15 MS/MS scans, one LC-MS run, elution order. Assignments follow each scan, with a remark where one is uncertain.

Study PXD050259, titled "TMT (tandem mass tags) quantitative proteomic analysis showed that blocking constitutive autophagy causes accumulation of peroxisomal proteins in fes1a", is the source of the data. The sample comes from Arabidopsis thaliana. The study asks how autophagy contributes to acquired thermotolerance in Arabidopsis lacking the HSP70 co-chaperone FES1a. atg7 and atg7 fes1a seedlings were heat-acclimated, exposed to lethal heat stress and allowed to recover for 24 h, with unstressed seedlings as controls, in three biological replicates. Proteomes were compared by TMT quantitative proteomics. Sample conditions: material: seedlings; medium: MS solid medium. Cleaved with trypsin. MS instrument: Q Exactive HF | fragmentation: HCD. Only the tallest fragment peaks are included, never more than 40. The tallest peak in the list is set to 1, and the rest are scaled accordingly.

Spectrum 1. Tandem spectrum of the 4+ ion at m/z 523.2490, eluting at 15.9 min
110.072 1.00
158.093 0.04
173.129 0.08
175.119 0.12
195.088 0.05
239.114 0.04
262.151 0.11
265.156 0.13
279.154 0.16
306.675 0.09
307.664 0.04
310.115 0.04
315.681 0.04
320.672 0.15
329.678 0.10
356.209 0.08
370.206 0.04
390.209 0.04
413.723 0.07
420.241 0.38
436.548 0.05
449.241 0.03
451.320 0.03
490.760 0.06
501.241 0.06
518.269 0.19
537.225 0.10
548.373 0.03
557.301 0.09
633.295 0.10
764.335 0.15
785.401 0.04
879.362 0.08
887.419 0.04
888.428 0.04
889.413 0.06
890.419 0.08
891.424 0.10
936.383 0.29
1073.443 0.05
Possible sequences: {"[TMTpro]-DHTVSATHGDMDQNTR isolated at M+1": "near certain"}
Monoisotopic mass: 2087.9615 Da; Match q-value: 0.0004; Residues whose order the peaks leave open: V4-T7, N14-T15
Annotation: 175.119: y1 | 390.209: y3 | 518.269: y4 | 633.295: y5 | 764.335: y6 | 879.362: y7 | 936.383: y8 | 1073.443: y9 | 537.225: y9^2+ | 420.241: b1 | 557.301: b2 | 279.154: b2^2+ | 329.678: b3^2+ | 158.093: y1-NH3 | 501.241: y4-NH3 | 320.672: b3-H2O^2+ | 370.206: b4-H2O^2+ | 413.723: b5-H2O^2+ | 449.241: b6-H2O^2+ | 195.088: int HG | 239.114: int HT | 310.115: int HGD | 110.072: immonium H

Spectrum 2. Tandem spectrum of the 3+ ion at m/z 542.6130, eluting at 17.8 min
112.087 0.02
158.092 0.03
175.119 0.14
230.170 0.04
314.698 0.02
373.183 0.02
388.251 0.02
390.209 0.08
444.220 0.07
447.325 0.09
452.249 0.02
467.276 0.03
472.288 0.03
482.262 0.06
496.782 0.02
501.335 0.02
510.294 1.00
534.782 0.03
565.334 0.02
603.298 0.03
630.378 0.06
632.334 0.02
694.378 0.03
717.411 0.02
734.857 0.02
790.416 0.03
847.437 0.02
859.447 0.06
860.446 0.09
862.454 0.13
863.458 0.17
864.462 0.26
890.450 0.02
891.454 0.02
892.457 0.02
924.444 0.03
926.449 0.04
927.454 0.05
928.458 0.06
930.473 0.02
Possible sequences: {"[TMTpro]-DSSNSSDRPSLR isolated at M+1": "likely"}
Annotation: 175.119: y1 | 472.288: y4 | 314.698: y5^2+ | 603.298: y11^2+ | 158.092: y1-NH3 | 112.087: immonium R-NH3

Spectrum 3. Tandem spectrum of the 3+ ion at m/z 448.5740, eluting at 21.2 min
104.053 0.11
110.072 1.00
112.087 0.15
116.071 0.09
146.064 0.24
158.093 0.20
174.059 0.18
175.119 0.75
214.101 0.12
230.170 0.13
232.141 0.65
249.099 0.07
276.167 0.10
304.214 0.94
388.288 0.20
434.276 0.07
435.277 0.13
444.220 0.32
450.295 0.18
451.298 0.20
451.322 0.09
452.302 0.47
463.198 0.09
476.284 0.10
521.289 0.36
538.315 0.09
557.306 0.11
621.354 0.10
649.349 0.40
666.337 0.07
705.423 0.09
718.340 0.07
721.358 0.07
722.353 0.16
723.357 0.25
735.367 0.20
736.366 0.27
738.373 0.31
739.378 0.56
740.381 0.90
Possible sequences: {"[TMTpro]-TDQHLPDGR isolated at M+1": "near certain"}
Monoisotopic mass: 1341.6962 Da; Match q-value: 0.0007; Residues whose order the peaks leave open: T1-D2, P6-D7
Annotation: 175.119: y1 | 232.141: y2 | 444.220: y4 | 557.306: y5 | 521.289: b2 | 649.349: b3 | 158.093: y1-NH3 | 214.101: y4-NH3^2+ | 621.354: a3 | 110.072: immonium H | 112.087: immonium R-NH3

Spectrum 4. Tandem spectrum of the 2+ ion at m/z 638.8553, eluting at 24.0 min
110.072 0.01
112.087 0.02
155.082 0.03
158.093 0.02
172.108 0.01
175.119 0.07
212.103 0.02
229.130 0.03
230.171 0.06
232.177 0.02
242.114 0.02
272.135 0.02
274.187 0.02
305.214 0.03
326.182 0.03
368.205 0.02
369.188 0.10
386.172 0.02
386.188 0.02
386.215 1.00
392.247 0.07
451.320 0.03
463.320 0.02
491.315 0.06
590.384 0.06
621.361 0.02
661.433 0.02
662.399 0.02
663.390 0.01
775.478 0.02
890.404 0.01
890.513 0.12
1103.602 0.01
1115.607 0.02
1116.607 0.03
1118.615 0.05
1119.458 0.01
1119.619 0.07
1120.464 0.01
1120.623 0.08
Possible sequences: {"[TMTpro]-SVVANDPGGR isolated at M+1": "near certain"}
Monoisotopic mass: 1274.6904 Da; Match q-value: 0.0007; Species: Arabidopsis thaliana; Residues whose order the peaks leave open: A4-D6, P7-G9
Annotation: 175.119: y1 | 386.215: y4 | 392.247: b1 | 491.315: b2 | 590.384: b3 | 158.093: y1-NH3 | 272.135: y3-NH3 | 368.205: y4-H2O | 369.188: y4-NH3 | 463.320: a2 | 155.082: int PG | 212.103: int PGG | 112.087: immonium R-NH3 | 305.214: intact tag

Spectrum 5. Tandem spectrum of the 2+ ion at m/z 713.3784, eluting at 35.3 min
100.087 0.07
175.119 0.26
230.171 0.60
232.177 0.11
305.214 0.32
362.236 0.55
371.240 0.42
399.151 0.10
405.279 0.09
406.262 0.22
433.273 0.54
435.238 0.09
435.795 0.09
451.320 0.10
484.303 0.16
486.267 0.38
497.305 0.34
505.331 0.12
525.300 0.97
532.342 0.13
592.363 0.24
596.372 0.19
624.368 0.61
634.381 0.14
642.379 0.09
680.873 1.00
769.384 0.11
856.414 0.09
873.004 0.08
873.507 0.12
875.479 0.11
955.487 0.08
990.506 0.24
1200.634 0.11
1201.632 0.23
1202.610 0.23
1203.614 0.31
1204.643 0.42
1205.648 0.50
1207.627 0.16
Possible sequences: {"[TMTpro]-TVSPADDIM[Oxidation]R isolated at M+1": "likely"}
Annotation: 175.119: y1 | 435.238: y3 | 406.262: b1 | 505.331: b2 | 592.363: b3 | 875.479: b6 | 990.506: b7 | 371.240: y3-CH4SO | 486.267: y4-CH4SO | 769.384: y7-CH4SO | 856.414: y8-CH4SO | 955.487: y9-CH4SO | 680.873: parent-CH4SO^2+ | 305.214: intact tag

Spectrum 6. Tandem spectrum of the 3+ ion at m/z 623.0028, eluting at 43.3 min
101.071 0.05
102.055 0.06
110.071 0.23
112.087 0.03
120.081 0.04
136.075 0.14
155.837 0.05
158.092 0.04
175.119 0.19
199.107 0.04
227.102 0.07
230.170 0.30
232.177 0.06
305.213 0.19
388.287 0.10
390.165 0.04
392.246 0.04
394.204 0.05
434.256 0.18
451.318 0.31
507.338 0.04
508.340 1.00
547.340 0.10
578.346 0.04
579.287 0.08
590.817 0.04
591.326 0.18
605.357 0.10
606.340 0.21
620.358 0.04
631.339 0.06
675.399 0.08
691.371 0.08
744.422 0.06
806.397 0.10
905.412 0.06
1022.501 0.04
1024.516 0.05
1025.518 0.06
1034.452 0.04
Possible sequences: {"[TMTpro]-EIQAGSGIDSQSTIR isolated at M+1": "very likely"}
Monoisotopic mass: 1864.9815 Da; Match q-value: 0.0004; Species: Arabidopsis thaliana; Residues whose order the peaks leave open: A4-I8, S10-I14
Annotation: 175.119: y1 | 691.371: y6 | 806.397: y7 | 434.256: b1 | 547.340: b2 | 675.399: b3 | 158.092: y1-NH3 | 101.071: immonium Q | 102.055: immonium E | 112.087: immonium R-NH3 | 305.213: intact tag

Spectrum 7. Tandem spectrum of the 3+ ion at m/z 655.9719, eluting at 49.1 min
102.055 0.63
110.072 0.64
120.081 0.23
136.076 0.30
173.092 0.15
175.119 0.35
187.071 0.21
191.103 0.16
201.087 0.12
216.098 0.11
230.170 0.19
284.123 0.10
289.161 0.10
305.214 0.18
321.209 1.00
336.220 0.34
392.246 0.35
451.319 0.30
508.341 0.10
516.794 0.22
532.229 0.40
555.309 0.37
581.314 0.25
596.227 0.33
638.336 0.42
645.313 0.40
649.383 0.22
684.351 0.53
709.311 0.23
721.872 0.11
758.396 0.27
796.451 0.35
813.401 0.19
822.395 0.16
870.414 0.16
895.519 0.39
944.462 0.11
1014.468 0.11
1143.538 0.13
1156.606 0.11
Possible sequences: {"[TMTpro]-SYEEGSGELLC[Carbamidomethyl]M[Oxidation]NR isolated at M+1": "near certain"}
Monoisotopic mass: 1963.8940 Da; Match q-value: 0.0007; Residues whose order the peaks leave open: S6-G7, C11-M12
Annotation: 175.119: y1 | 289.161: y2 | 596.227: y4 | 709.311: y5 | 822.395: y6 | 392.246: b1 | 555.309: b2 | 684.351: b3 | 813.401: b4 | 870.414: b5 | 1014.468: b7 | 532.229: y4-CH4SO | 645.313: y5-CH4SO | 758.396: y6-CH4SO | 944.462: y8-CH4SO | 102.055: immonium E | 136.076: immonium Y | 305.214: intact tag

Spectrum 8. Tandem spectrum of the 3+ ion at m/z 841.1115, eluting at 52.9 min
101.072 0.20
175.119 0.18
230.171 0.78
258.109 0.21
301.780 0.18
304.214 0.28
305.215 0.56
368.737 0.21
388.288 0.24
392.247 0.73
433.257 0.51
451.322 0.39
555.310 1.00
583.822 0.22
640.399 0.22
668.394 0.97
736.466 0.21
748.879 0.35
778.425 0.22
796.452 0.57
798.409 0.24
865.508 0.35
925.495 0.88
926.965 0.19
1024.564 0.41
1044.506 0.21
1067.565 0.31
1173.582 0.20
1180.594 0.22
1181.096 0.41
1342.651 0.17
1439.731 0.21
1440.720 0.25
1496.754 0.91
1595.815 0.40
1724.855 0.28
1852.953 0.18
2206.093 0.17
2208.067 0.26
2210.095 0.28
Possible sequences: {"[TMTpro]-SYIQEVGGSEVSDEERK[TMTpro] isolated at M+1": "near certain"}
Monoisotopic mass: 2519.3001 Da; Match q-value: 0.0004; Residues whose order the peaks leave open: G8-E10, S12-D13
Annotation: 451.322: y1 | 304.214: y2^2+ | 736.466: y3 | 368.737: y3^2+ | 865.508: y4 | 433.257: y4^2+ | 1067.565: y6 | 583.822: y7^2+ | 1439.731: y10 | 1496.754: y11 | 748.879: y11^2+ | 1595.815: y12 | 798.409: y12^2+ | 1724.855: y13 | 926.965: y14^2+ | 392.247: b1 | 555.310: b2 | 668.394: b3 | 796.452: b4 | 925.495: b5 | 1024.564: b6 | 640.399: a3 | 258.109: int QE | 101.072: immonium Q | 305.215: intact tag

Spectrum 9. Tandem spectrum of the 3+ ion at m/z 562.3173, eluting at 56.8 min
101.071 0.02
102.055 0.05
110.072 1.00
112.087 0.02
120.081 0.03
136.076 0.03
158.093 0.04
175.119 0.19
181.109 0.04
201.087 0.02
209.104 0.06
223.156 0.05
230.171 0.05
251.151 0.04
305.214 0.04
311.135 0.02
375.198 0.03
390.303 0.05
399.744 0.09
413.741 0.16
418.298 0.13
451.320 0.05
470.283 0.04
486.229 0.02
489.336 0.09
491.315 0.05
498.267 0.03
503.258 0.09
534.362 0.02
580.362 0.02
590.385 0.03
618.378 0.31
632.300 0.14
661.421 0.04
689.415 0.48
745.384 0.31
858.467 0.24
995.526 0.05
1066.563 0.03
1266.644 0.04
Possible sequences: {"[TMTpro]-IAEAHLLEQAER isolated at M+1": "near certain"}
Monoisotopic mass: 1682.9276 Da; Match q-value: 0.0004; Residues whose order the peaks leave open: A10-E11
Annotation: 175.119: y1 | 375.198: y3 | 503.258: y4 | 632.300: y5 | 745.384: y6 | 858.467: y7 | 995.526: y8 | 498.267: y8^2+ | 1066.563: y9 | 1266.644: y11 | 418.298: b1 | 489.336: b2 | 618.378: b3 | 689.415: b4 | 413.741: b5^2+ | 470.283: b6^2+ | 158.093: y1-NH3 | 486.229: y4-NH3 | 390.303: a1 | 590.385: a3 | 661.421: a4 | 181.109: int AH-CO | 201.087: int AE | 209.104: int AH | 223.156: int HL-CO | 251.151: int HL | 101.071: immonium Q | 102.055: immonium E | 110.072: immonium H | 112.087: immonium R-NH3 | 305.214: intact tag

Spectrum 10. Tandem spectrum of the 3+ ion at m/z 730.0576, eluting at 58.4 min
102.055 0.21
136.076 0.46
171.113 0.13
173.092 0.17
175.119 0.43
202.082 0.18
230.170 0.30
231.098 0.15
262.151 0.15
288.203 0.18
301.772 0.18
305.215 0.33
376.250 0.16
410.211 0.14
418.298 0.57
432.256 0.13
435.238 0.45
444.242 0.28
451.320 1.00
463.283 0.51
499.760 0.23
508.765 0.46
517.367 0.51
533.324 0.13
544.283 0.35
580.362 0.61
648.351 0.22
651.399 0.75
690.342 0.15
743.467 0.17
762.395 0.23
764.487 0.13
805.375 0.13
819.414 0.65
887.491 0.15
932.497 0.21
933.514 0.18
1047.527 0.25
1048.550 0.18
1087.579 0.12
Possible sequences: {"[TMTpro]-LDDNGLDSSNSLAEK[TMTpro] isolated at M+2": "near certain"}
Monoisotopic mass: 2185.1360 Da; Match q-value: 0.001; Residues whose order the peaks leave open: S8-S11
Annotation: 451.320: y1 | 580.362: y2 | 651.399: y3 | 764.487: y4 | 418.298: b1 | 533.324: b2 | 648.351: b3 | 762.395: b4 | 819.414: b5 | 932.497: b6 | 1047.527: b7 | 102.055: immonium E | 305.215: intact tag

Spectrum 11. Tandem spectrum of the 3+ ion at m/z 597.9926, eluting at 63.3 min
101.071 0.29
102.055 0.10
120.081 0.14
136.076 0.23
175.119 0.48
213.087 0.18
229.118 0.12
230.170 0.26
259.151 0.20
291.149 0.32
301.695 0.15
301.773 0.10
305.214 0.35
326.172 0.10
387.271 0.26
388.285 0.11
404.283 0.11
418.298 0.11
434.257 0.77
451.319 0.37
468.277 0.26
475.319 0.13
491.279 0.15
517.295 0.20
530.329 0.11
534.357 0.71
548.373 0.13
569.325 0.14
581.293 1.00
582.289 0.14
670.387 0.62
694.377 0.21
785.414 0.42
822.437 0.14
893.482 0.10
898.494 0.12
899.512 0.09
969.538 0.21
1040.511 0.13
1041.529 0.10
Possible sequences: {"[TMTpro]-EM[Oxidation]IQAIDAPDIVR isolated at M+1": "near certain"}
Monoisotopic mass: 1789.9569 Da; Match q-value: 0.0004; Residues whose order the peaks leave open: A8-D10, I11-V12
Annotation: 175.119: y1 | 387.271: y3 | 670.387: y6 | 785.414: y7 | 898.494: y8 | 969.538: y9 | 434.257: b1 | 581.293: b2 | 694.377: b3 | 822.437: b4 | 517.295: b2-CH4SO | 213.087: int PD | 229.118: int ID | 326.172: int PDI | 101.071: immonium Q | 102.055: immonium E | 305.214: intact tag

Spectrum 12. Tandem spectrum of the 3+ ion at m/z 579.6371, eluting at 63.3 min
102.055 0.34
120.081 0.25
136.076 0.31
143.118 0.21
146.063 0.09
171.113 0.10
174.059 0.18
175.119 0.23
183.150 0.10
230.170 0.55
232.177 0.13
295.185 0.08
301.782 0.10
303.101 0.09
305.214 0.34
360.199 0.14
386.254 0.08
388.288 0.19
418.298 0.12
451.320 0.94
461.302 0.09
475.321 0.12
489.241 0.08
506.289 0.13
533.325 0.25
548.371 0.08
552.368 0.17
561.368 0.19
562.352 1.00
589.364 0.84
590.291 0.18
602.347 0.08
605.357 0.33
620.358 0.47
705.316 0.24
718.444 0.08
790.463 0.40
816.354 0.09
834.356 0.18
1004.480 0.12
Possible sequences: {"[TMTpro]-LDSIGLEN[Deamidated]TEANR": "near certain"}
Monoisotopic mass: 1735.8913 Da; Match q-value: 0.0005; Residues whose order the peaks leave open: I4-G5, A11-N12
Annotation: 175.119: y1 | 360.199: y3 | 489.241: y4 | 590.291: y5 | 705.316: y6 | 834.356: y7 | 418.298: b1 | 533.325: b2 | 620.358: b3 | 790.463: b5 | 816.354: y7-H2O | 602.347: b3-H2O | 102.055: immonium E | 305.214: intact tag

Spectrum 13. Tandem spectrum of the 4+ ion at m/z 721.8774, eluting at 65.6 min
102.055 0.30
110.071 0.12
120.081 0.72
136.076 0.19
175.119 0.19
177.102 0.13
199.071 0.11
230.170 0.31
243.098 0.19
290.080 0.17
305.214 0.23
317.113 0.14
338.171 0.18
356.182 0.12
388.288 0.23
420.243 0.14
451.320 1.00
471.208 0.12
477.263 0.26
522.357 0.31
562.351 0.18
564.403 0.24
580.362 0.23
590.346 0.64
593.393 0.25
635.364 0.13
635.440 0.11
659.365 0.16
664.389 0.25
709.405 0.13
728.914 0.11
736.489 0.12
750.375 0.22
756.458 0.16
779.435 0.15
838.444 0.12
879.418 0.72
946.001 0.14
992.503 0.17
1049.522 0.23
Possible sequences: {"[TMTpro]-DGIC[Carbamidomethyl]EIGFETEGK[TMTpro]EEEK[TMTpro] isolated at M+2": "near certain"}
Monoisotopic mass: 2881.4837 Da; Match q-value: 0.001; Residues whose order the peaks leave open: F8-E9, G12-K13
Annotation: 451.320: y1 | 580.362: y2 | 709.405: y3 | 838.444: y4 | 664.389: y6^2+ | 728.914: y7^2+ | 779.435: y8^2+ | 946.001: y11^2+ | 420.243: b1 | 477.263: b2 | 590.346: b3 | 750.375: b4 | 879.418: b5 | 992.503: b6 | 1049.522: b7 | 562.351: a3 | 290.080: int C[Carbamidomethyl]E | 102.055: immonium E | 120.081: immonium F | 305.214: intact tag

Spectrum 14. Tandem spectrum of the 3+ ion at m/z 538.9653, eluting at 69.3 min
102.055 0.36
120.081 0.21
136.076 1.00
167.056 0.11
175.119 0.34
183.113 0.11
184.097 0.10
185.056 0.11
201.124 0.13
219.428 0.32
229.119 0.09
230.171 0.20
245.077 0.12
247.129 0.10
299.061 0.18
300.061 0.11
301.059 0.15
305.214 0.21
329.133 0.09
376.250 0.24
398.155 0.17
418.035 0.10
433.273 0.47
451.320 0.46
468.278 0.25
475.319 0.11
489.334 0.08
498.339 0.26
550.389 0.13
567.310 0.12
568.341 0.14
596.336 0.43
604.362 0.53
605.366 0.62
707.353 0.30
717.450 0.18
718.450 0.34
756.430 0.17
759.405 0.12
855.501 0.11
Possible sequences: {"[TMTpro]-QYYVEEPLLR isolated at M+1": "near certain"}
Monoisotopic mass: 1612.8785 Da; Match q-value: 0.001; Residues whose order the peaks leave open: P7-L9
Annotation: 175.119: y1 | 498.339: y4 | 756.430: y6 | 855.501: y7 | 433.273: b1 | 596.336: b2 | 759.405: b3 | 568.341: a2 | 102.055: immonium E | 136.076: immonium Y | 305.214: intact tag

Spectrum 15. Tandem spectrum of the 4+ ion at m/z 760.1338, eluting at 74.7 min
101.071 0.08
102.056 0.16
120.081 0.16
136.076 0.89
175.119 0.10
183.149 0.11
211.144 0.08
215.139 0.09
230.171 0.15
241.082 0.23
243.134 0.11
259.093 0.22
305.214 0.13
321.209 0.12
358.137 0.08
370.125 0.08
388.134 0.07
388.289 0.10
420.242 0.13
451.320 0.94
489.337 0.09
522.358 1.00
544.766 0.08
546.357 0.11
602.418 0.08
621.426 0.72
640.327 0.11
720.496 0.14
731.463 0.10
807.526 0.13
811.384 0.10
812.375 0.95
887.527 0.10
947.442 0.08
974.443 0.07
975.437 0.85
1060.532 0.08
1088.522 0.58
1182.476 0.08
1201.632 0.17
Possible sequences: {"[TMTpro]-N[Deamidated]GYGDYLIEEEEGVNDQSVVAK[TMTpro]": "very likely"}
Monoisotopic mass: 3036.5061 Da; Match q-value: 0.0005; Residues whose order the peaks leave open: G2-Y3, G4-D5, I8-Q17
Annotation: 451.320: y1 | 522.358: y2 | 621.426: y3 | 720.496: y4 | 807.526: y5 | 420.242: b1 | 640.327: b3 | 812.375: b5 | 975.437: b6 | 1088.522: b7 | 947.442: a6 | 1060.532: a7 | 215.139: int IE-CO | 241.082: int EE-H2O | 243.134: int IE | 259.093: int EE | 358.137: int NDQ | 370.125: int EEE-H2O | 388.134: int EEE | 101.071: immonium Q | 102.056: immonium E | 136.076: immonium Y | 305.214: intact tag